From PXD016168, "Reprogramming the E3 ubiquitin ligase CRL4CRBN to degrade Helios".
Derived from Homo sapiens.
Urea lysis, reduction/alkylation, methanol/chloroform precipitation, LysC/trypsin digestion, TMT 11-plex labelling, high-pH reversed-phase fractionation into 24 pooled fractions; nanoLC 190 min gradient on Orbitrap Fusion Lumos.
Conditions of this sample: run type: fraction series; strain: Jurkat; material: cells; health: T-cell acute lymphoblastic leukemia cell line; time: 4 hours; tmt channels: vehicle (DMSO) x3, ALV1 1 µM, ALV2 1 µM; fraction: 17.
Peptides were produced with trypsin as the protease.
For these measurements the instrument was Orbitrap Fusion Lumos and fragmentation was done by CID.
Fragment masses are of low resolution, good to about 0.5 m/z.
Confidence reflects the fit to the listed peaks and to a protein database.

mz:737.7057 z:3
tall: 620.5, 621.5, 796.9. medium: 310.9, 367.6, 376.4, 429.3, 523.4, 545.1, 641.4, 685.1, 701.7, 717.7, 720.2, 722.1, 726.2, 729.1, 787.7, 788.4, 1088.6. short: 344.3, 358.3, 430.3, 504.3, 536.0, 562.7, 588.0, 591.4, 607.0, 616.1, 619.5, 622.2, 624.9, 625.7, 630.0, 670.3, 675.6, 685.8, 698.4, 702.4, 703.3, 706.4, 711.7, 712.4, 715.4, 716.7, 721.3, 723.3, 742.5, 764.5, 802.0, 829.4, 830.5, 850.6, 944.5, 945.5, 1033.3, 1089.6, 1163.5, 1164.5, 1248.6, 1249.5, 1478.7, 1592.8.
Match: [TMT6plex]-QAPDTSDGSC[Carbamidomethyl]TELPFK[TMT6plex]
Estimated probability: 0.99
Elemental formula: C89[13C]8H153N21[15N]2O33S
Calculated mass: 2210.0931 Da
Mass error: +1.0 ppm
Share of listed intensity explained: 48%
Protein's organism: Homo sapiens
Precursor neutral mass: 2210.095 Da
Order taken from the database: Q1-A2, P3-D4, G8-S9, T11-E12
Ion assignments: 376.4 -> y1; 523.4 -> y2; 620.5 -> y3; 310.9 -> y3++; 429.3 -> b2; 641.4 -> b4; 742.5 -> b5; 829.4 -> b6; 944.5 -> b7; 1088.6 -> b9; 545.1 -> b9++; 1248.6 -> b10; 624.9 -> b10++; 1478.7 -> b12; 945.5 -> y6-H2O; 787.7 -> b13-H2O++; 430.3 -> b2 isotope; 621.5 -> y3 isotope; 830.5 -> b6 isotope; 1249.5 -> b10 isotope